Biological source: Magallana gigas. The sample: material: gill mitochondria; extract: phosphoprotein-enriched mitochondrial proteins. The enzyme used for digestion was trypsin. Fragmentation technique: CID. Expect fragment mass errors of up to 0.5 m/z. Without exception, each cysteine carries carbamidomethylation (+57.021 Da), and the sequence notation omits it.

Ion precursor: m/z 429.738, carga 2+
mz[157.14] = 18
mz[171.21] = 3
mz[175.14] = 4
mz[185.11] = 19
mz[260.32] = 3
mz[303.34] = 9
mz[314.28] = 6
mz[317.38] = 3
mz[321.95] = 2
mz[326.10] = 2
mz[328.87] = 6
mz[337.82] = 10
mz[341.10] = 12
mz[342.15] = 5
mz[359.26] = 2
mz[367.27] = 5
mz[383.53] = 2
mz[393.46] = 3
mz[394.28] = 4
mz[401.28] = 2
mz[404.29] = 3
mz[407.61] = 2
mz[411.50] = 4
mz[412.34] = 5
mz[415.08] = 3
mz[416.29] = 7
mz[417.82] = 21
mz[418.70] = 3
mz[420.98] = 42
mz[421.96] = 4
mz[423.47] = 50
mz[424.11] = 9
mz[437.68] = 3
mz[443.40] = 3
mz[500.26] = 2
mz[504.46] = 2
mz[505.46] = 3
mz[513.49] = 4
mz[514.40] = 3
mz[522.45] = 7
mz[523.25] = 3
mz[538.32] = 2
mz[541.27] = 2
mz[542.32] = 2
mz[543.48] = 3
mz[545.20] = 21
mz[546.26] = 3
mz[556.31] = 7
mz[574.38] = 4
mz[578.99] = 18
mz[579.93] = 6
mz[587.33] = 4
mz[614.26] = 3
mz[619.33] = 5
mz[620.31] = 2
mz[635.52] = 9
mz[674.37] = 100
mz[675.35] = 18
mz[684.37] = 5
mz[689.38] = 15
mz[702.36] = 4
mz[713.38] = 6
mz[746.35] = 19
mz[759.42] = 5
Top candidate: AIEELQR [fair, 70%]; or ALEELQR [speculative, 25%]
Observed mass: 857.461 Da
What each peak is (best match): 157.14 (a2 or y1-H2O), 175.14 (y1), 185.11 (b2), 303.34 (y2), 314.28 (b3), 337.82 (y5^2), 416.29 (y3), 420.98 (parent-H2O^2), 538.32 (b5-H2O), 545.20 (y4), 546.26 (y4+i), 556.31 (b5), 674.37 (y5), 675.35 (y5+i), 684.37 (b6)